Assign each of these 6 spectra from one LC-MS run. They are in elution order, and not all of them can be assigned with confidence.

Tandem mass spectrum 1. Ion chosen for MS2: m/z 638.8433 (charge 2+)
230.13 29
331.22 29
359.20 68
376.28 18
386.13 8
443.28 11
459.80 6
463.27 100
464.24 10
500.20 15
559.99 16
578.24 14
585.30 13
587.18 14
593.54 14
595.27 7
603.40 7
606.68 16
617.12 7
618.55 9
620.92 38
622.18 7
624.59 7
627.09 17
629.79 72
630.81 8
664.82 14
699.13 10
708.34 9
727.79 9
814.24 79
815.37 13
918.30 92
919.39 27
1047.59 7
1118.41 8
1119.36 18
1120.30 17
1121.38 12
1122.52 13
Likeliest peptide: (tmt)-EPNEDSK(tmt) (fairly high)
Molecular formula: C48[13C]8H91N11[15N]2O20
Cleavages seen: 4 of 6
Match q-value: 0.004
Identified fragments: 331.22 a1+ | 359.20 b1+ | 376.28 y1+ | 459.80 y6++ | 463.27 y2+ | 464.24 y2+ isotope | 578.24 y3+ | 629.79 p-H2O++ | 699.13 b4+ | 814.24 b5+ | 815.37 b5+ isotope | 918.30 y6+ | 919.39 y6+ isotope

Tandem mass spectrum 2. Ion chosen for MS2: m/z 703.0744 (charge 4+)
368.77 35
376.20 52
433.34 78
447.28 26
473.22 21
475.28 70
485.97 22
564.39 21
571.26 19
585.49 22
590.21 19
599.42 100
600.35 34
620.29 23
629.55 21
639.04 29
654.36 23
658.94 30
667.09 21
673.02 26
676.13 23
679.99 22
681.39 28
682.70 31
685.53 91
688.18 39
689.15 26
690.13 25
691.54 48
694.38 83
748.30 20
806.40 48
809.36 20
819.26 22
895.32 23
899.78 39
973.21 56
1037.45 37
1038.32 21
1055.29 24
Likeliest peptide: (tmt)-AAGGLHEFADSQFGHC(cam)FSWGENR (high)
Molecular formula: C121[13C]4H174N35[15N]O37S
Cleavages seen: 10 of 22
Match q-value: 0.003
Identified fragments: 368.77 b6++ | 433.34 b7++ | 475.28 y4+ | 599.42 b5+ | 600.35 b5+ isotope | 688.18 b17+++ | 748.30 y6+ | 806.40 y13++ | 809.36 b14++ | 895.32 y7+ | 899.78 y15++ | 973.21 y16++ | 1037.45 y17++ | 1055.29 y8+

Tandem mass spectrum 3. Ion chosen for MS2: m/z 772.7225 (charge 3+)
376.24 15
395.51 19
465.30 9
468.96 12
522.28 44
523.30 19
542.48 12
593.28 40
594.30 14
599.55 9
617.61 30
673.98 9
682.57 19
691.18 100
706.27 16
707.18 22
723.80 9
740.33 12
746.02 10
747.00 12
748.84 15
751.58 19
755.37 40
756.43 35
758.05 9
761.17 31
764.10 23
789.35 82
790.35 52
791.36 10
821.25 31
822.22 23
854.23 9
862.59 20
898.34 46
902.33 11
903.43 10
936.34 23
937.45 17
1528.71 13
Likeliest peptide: (tmt)-IYAEDPSNNFM(ox)PVAGPLVH (high)
Molecular formula: C102[13C]4H159N24[15N]O31S
Cleavages seen: 9 of 18
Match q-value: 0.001
Identified fragments: 465.30 y4+ | 468.96 y9++ | 522.28 y5+ | 523.30 y5+ isotope | 542.48 y10++ | 593.28 y6+ | 594.30 y6+ isotope | 599.55 y11++ | 617.61 b9++ | 691.18 b10++ | 706.27 b4+ | 748.84 y14++ | 755.37 b11-H2O++ | 764.10 b11++ | 789.35 y8+ | 790.35 y8+ isotope | 821.25 b5+ | 862.59 b13++ | 898.34 b14++ | 936.34 y9+ | 937.45 y9+ isotope

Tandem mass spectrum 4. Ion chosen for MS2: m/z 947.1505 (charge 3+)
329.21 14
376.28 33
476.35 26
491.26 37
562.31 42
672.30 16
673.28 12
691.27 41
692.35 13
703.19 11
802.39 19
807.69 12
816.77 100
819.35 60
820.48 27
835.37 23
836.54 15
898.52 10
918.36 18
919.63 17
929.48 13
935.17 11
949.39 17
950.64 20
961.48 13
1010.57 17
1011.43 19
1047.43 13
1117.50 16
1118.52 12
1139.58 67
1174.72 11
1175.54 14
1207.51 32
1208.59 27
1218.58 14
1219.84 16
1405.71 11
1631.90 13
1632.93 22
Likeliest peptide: (tmt)-VFPVYN(deam)PATGEQVC(cam)EVQEADK(tmt) (medium)
Identified fragments: 329.21 b1+ | 376.28 y1+ | 476.35 b2+ | 491.26 y2+ | 562.31 y3+ | 672.30 b4+ | 691.27 y4+ | 692.35 y4+ isotope | 703.19 b11++ | 816.77 b13++ | 819.35 y5+ | 820.48 y5+ isotope | 835.37 b5+ | 836.54 b5+ isotope | 918.36 y6+ | 950.64 b6+ | 961.48 b15++ | 1011.43 b16++ | 1047.43 y7+ or b7+ | 1139.58 b18++ | 1175.54 b19++ | 1207.51 y8+ | 1208.59 y8+ isotope | 1219.84 b9+ | 1405.71 b11+ | 1632.93 b13+

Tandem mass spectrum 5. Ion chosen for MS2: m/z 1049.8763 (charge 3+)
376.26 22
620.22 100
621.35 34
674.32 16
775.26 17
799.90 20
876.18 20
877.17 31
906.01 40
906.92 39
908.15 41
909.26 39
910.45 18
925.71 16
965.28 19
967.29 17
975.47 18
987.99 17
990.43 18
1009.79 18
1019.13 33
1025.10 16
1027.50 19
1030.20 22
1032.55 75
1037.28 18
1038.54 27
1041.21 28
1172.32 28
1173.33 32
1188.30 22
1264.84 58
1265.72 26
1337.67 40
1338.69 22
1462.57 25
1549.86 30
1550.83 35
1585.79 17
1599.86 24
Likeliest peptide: (tmt)-ALLFSN(deam)NTQELHPDPFQTEDPFK(tmt) (low); (tmt)-ALLFSNN(deam)TQELHPDPFQTEDPFK(tmt) (very low)
Identified fragments, taking the likeliest candidate: 376.26 y1+ | 620.22 y3+ | 621.35 y3+ isotope | 674.32 b4+ | 775.26 y11++ | 799.90 b12++ | 906.01 b14++ | 965.28 y14++ or y6+ | 990.43 b7+ | 1019.13 b16-H2O++ | 1264.84 b20++ | 1337.67 y9+ | 1338.69 y9+ isotope | 1549.86 y11+ | 1550.83 y11+ isotope

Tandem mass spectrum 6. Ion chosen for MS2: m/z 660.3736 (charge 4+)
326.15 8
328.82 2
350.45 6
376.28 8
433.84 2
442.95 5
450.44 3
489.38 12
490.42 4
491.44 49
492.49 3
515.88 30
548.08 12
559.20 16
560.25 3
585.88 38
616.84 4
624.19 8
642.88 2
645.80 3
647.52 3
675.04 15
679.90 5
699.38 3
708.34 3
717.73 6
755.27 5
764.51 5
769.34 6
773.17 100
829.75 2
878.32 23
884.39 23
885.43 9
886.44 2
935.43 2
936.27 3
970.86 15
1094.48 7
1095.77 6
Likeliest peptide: (tmt)-SELPLDPLPVPTEEGNPLLK(tmt) with a sodium ion in place of a proton (+21.982 Da) (unlocalised) (low)
Identified fragments: 376.28 y1+ | 489.38 y2+ | 490.42 y2+ isotope | 491.44 b7++ | 559.20 b3+ | 560.25 b3+ isotope | 645.80 b10++ | 675.04 y10++ | 699.38 y4+ | 769.34 b5+ | 773.17 y12++ | 878.32 y14++ | 884.39 b6+ | 885.43 b6+ isotope | 935.43 y15++ | 970.86 b16++ | 1094.48 b8+

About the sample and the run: Sample origin: Homo sapiens. Recorded for this sample: material: cells (streptavidin-enriched proximity-labeled proteins); genotype: doxycycline-inducible AT1R-APEX overexpression; extract: biotin-streptavidin enrichment; method: TMT multiplexed labeling, Orbitrap. Proteolysis: trypsin. Fragmentation = CID. Fragment masses are of low resolution, good to about 0.5 m/z.